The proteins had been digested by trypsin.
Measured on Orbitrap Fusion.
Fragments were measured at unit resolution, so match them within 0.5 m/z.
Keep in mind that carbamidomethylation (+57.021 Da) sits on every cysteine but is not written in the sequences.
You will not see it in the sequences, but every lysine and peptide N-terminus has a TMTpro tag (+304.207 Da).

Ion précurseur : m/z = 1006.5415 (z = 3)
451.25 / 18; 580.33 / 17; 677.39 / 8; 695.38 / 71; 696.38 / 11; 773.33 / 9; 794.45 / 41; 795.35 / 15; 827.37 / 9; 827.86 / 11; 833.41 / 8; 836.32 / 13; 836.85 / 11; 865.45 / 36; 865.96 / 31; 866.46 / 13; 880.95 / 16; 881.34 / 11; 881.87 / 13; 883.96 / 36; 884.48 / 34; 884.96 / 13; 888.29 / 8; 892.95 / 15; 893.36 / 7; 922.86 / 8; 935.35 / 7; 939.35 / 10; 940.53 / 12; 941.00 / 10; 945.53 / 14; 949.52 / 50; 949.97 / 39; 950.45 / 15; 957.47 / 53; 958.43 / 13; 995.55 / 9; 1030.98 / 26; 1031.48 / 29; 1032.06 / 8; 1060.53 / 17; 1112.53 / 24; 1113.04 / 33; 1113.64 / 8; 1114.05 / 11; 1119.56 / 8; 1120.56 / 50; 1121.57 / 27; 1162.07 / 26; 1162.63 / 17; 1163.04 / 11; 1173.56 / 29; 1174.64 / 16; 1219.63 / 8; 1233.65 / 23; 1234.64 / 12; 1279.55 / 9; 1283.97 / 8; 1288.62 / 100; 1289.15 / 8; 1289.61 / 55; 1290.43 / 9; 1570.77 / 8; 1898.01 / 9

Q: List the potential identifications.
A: VNGEQLDLDPGQTLIYYVDEK [very strong]

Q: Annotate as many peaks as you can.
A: 451.25 is y1, 580.33 is y2, 677.39 is y3-H2O, 695.38 is y3, 696.38 is y3 M+1, 794.45 is y4, 795.35 is y4 M+1, 827.37 is b13-H2O(2+), 836.32 is b13(2+), 865.45 is y12(2+), 883.96 is b14-H2O(2+), 892.95 is b14(2+), 922.86 is y13(2+), 940.53 is b15-H2O(2+) or y5-NH3, 945.53 is b6, 949.52 is b15(2+), 957.47 is y5, 958.43 is y5 M+1, 1031.48 is b16(2+), 1060.53 is b7, 1113.04 is b17(2+), 1120.56 is y6, 1121.57 is y6 M+1, 1162.07 is b18(2+), 1173.56 is b8, 1174.64 is b8 M+1, 1219.63 is b19(2+), 1233.65 is y7, 1234.64 is y7 M+1, 1283.97 is b20(2+), 1288.62 is b9, 1570.77 is b12, 1898.01 is b15

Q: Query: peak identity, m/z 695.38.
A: The signal at m/z 695.38 is annotated y3: the last 3 residues (DEK), charge 1+.